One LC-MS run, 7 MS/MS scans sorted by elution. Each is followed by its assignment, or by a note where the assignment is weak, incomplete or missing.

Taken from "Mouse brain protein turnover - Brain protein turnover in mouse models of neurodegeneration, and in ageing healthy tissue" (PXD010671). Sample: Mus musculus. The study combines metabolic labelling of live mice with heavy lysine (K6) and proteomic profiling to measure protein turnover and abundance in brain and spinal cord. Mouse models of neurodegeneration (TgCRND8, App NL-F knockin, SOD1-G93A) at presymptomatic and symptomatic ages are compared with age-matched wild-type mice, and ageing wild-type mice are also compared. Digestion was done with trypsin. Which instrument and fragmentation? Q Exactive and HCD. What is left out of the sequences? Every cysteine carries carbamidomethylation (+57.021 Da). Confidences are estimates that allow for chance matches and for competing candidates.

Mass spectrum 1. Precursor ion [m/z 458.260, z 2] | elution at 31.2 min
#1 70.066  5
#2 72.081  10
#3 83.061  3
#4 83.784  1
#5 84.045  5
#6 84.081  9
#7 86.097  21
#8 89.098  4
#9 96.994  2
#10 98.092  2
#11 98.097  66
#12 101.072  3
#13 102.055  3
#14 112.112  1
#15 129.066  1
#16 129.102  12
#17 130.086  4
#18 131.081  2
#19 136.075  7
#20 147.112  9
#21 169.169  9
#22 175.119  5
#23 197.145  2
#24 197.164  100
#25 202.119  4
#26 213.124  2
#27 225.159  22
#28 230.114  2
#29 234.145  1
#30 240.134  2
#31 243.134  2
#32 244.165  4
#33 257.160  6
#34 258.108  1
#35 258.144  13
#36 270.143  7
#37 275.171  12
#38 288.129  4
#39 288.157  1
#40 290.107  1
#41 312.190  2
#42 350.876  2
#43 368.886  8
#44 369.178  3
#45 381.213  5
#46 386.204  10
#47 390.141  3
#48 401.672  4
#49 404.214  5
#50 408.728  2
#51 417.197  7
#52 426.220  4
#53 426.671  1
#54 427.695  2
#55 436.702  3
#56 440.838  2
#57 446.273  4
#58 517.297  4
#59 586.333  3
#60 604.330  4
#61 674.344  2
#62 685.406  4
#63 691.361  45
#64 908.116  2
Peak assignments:
y1+: 147.112
y2+: 275.171
y3+: 404.214
y4+: 517.297
y5+: 604.330
y6+: 691.361
b2+: 225.159
b3+: 312.190
y1-H2O+: 129.102
y1-NH3+: 130.086
y2-H2O+: 257.160
y2-NH3+: 258.144
y3-H2O+: 386.204
b4-H2O+: 381.213
a1+: 98.097
a2+: 197.164
internal EQ-CO: 230.114
internal IE: 243.134
internal EQ: 258.108
internal SSI-H2O: 270.143
internal SSI: 288.157
internal SSIE: 417.197
immonium V: 72.081
immonium E-H2O: 84.045
immonium K-NH3: 84.081
immonium L/I: 86.097
immonium Q: 101.072
immonium E: 102.055
Proposed sequence: [Delta:H(2)C(2)]-VVSSIEQK - probable, 85%
Matched intensity: 78%
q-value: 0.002
Order taken from the database: V1-V2

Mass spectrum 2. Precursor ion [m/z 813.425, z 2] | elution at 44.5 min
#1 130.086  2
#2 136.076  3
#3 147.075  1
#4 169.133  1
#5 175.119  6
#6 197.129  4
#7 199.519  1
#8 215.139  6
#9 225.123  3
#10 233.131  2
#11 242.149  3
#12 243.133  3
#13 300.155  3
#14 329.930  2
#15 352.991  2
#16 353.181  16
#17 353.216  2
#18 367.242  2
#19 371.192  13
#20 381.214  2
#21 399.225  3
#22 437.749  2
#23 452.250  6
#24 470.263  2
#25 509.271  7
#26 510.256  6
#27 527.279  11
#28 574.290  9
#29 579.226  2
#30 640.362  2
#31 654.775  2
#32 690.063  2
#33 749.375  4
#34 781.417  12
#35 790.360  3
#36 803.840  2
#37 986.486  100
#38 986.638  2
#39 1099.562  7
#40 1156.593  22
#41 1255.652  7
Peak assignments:
y1+: 175.119
y5+: 574.290
y7+: 790.360
y9+: 986.486
y10+: 1099.562
y11+: 1156.593
y12+: 1255.652
b2+: 243.133
b3+: 371.192
b4+: 470.263
b5+: 527.279
b6+: 640.362
b2-H2O+: 225.123
b3-H2O+: 353.181
b4-H2O+: 452.250
b5-H2O+: 509.271
b5-NH3+: 510.256
a2+: 215.139
internal PV-CO: 169.133
internal PV: 197.129
internal LQ: 242.149
Proposed sequence: ELQVGIPVTDE[Methyl]AGQR - probable, 85%
Matched intensity: 82%
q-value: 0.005
Source protein: Sideroflexin-3 (Sfxn3, Q91V61)
Order taken from the database: E1-L2, P7-V8, T9-D10, E11-Q14

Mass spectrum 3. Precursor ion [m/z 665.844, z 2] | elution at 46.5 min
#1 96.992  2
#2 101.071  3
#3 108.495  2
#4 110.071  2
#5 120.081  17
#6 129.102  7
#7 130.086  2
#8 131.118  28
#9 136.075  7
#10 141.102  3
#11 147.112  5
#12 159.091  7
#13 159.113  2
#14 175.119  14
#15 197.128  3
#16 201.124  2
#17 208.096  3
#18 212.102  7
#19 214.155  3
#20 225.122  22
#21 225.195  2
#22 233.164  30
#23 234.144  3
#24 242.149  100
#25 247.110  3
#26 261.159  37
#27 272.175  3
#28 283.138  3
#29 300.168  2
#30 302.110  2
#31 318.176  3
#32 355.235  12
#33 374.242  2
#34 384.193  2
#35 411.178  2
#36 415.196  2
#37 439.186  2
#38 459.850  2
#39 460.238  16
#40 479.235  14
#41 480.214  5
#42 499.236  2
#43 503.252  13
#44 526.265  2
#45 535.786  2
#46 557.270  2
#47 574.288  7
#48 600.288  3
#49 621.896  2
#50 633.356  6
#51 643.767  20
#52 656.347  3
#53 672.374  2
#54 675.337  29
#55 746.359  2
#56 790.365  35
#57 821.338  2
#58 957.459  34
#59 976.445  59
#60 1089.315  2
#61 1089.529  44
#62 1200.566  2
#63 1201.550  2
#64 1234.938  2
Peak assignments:
y1+: 175.119
y2+: 318.176
y4+: 503.252
y5+: 574.288
y6+: 675.337
y7+: 790.365
y8+: 976.445
y9+: 1089.529
b2+: 242.149
b3+: 355.235
b5+: 656.347
y2-H2O+: 300.168
y5-NH3+: 557.270
y8-NH3++: 480.214
y10-NH3+: 1200.566
y10-H2O++: 600.288
b2-NH3+: 225.122
a2+: 214.155
internal WD: 302.110
internal IWD: 415.196
immonium Q: 101.071
immonium W: 159.091
Proposed sequence: LQIWDTAGQE[Methyl]R - probable, 90%
Matched intensity: 56%
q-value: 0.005
Order taken from the database: L1-Q2, G8-Q9

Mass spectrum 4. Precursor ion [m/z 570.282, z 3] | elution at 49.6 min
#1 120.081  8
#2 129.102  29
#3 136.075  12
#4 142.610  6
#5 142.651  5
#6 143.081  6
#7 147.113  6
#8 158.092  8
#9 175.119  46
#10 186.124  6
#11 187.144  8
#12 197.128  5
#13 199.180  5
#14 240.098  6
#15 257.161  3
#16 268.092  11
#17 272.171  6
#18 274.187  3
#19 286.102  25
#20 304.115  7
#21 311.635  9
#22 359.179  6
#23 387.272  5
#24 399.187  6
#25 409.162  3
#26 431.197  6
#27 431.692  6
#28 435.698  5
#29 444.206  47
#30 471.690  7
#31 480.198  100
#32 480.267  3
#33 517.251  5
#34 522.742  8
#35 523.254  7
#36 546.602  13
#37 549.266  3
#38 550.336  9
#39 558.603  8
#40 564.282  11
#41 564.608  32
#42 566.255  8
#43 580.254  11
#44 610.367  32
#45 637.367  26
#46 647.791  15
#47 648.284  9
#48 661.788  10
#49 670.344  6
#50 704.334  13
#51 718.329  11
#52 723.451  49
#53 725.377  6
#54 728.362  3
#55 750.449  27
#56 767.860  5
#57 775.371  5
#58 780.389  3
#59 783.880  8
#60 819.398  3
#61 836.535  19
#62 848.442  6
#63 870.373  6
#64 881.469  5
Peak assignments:
y1+: 175.119
y2+: 274.187
y3+: 387.272
y4+: 550.336
y5+: 637.367
y6+: 750.449
y9++: 549.266
y14++: 783.880
y15++: 819.398
y15+++: 546.602
b2+: 143.081
y1-NH3+: 158.092
y2-NH3+: 257.161
y14-NH3++: 775.371
b3-NH3+: 240.098
p-H2O+++: 564.282
p-NH3+++: 564.608
immonium Y: 136.075
Proposed sequence: AANNGALPPDLSYIVR + a calcium ion in place of two protons (+37.947 Da) (site open) - probable, 90%
Source protein: Cytochrome c1, heme protein, mitochondrial (Cyc1, Q9D0M3)

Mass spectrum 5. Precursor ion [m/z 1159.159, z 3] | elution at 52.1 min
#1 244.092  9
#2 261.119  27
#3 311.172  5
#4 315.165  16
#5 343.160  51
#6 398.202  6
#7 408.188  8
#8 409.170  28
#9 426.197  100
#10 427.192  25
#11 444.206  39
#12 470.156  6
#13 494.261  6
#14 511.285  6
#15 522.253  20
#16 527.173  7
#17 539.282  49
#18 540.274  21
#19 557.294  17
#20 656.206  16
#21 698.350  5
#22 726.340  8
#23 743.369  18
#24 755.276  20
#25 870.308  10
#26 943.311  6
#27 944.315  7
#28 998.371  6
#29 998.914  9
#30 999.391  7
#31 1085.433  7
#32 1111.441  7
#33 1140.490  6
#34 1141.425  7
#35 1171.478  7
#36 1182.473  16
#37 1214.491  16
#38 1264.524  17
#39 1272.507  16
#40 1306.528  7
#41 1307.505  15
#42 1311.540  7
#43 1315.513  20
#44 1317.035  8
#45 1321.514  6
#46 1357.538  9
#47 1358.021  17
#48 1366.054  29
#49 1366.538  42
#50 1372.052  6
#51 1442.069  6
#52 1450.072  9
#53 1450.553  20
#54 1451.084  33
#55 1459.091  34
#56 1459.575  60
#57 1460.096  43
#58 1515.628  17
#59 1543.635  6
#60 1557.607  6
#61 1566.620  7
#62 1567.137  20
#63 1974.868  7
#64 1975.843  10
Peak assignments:
y2+: 261.119
y17+: 1974.868
y25++: 1460.096
y27++: 1567.137
b3+: 343.160
b4+: 444.206
b5+: 557.294
b6+: 743.369
b24++: 1372.052
b27++: 1543.635
y2-NH3+: 244.092
y11-NH3+: 1272.507
y23-H2O++: 1307.505
y24-H2O++: 1358.021
y25-H2O++: 1451.084
b4-H2O+: 426.197
b5-H2O+: 539.282
b5-NH3+: 540.274
b6-NH3+: 726.340
b11-H2O+: 1311.540
b19-NH3++: 1085.433
a3+: 315.165
Proposed sequence: DNLTLWTSDMQGDGEEQNKEALQDVEDENQ + an aluminium ion in place of three protons (+23.958 Da) (site open) - uncertain, 40%

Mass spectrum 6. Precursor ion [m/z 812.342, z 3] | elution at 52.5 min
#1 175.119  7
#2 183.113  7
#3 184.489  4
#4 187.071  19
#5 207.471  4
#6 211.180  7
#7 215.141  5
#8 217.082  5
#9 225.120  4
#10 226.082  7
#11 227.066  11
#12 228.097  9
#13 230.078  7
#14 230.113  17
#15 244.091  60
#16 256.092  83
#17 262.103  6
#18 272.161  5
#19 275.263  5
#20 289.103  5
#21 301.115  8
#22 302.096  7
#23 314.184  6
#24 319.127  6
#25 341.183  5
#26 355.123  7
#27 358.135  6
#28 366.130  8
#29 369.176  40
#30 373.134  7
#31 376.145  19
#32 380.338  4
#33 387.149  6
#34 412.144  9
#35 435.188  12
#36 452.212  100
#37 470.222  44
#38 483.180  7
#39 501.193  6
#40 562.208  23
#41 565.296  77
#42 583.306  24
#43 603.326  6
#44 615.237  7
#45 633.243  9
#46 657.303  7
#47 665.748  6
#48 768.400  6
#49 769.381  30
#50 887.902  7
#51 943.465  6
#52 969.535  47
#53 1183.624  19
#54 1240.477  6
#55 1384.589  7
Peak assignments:
y2+: 262.103
y3+: 319.127
y4+: 376.145
y6+: 562.208
y7+: 633.243
b2+: 256.092
b3+: 369.176
b4+: 470.222
b5+: 583.306
b6+: 769.381
y2-H2O+: 244.091
y3-H2O+: 301.115
y3-NH3+: 302.096
y4-H2O+: 358.135
y7-H2O+: 615.237
b4-H2O+: 452.212
b5-H2O+: 565.296
a2+: 228.097
a3+: 341.183
internal GE: 187.071
internal DT: 217.082
internal TQ: 230.113
internal GDEA: 373.134
internal EAGE: 387.149
Proposed sequence: [Delta:H(2)C(2)]-DNLTLWTSDTQGDEAEAGEGGEN - uncertain, 40%

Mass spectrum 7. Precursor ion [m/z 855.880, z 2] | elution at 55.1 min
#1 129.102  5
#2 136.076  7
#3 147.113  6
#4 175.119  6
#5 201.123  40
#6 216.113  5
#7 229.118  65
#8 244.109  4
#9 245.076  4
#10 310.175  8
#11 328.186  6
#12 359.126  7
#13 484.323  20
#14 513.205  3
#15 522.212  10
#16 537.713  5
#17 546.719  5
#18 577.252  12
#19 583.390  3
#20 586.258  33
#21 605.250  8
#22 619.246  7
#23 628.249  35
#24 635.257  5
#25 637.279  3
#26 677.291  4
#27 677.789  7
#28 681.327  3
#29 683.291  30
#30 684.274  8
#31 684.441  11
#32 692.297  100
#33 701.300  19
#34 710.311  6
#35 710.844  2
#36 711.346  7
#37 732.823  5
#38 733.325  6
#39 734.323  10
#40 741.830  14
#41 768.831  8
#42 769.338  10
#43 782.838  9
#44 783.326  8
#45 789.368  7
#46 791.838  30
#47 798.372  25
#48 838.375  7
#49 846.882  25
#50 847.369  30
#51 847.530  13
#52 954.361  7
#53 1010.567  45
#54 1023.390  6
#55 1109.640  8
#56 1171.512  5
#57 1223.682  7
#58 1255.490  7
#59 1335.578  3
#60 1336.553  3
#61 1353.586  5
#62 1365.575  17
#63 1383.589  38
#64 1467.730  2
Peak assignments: none made
Proposed sequence: no reliable match